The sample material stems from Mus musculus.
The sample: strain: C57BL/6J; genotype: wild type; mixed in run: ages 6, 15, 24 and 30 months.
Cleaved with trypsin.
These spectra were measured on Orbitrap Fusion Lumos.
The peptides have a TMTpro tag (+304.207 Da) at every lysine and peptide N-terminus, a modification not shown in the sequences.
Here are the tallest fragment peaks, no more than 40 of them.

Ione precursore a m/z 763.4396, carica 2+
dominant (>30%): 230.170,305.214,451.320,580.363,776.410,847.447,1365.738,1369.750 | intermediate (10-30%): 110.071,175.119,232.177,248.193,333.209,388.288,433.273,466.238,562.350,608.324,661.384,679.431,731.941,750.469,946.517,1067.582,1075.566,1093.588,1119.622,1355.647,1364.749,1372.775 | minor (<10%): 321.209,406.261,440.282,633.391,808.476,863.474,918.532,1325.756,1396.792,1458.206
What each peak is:
* 451.320 = y1 +K
* 580.363 = y2 +E
* 679.431 = y3 +V
* 808.476 = y4 +E
* 433.273 = b1 +Q
* 661.384 = b3 +DI
* 847.447 = b5 +GE
* 946.517 = b6 +V
* 1075.566 = b7 +E
* 562.350 = y2-H2O
* 633.391 = a3
* 305.214 = intact tag
Peptide call: QDIGEVEK
How sure: fair
Neutral mass: 1524.865 Da